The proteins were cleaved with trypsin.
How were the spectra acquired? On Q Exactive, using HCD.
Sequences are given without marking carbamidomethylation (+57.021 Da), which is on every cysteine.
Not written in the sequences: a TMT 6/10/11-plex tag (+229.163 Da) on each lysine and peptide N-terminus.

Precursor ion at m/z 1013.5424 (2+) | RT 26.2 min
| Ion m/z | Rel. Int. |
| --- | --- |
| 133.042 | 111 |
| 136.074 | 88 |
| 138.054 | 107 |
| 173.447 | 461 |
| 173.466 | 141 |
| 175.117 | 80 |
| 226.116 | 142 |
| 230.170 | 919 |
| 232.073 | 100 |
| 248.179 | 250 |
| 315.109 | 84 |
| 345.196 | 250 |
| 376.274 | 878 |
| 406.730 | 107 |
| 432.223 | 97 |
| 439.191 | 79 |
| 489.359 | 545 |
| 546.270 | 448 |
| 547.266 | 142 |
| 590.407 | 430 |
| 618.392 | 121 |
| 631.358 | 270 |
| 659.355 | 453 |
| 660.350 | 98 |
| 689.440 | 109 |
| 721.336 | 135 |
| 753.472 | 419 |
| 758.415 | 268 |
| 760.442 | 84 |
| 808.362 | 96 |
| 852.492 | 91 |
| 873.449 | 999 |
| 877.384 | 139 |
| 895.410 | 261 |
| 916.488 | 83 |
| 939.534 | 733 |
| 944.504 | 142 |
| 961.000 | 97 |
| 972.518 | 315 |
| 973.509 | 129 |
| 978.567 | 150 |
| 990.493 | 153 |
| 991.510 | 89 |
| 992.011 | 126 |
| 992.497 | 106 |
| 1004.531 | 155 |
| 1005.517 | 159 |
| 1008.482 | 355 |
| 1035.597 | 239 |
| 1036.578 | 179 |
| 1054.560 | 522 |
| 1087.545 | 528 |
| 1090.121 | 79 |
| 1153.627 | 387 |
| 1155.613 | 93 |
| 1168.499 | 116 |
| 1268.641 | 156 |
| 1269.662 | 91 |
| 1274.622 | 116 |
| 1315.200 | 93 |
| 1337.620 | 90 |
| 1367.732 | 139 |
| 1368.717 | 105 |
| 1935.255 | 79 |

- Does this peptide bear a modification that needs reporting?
  Yes. Modification(s): deamidation on N8.

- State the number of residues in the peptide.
  Length: 14 residues.

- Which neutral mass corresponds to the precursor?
  M = (m/z − 1.00728) × 2 = 2025.070 Da.

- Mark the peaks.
  * 376.27 = y1
* 489.36 = y2
* 689.44 = y4
* 852.49 = y5
* 939.53 = y6
* 1054.56 = y7
* 1153.63 = y8
* 1268.64 = y9
* 1367.73 = y10
* 345.20 = b1
* 432.22 = b2
* 546.27 = b3
* 659.36 = b4
* 758.42 = b5
* 873.45 = b6
* 972.52 = b7
* 1087.55 = b8
* 631.36 = a4
* 1004.53 = parent-H2O²⁺
* 136.07 = immonium Y
* 230.17 = intact tag

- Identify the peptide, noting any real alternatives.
  1. DSNIVDVN(deam)SYAELK: 0.99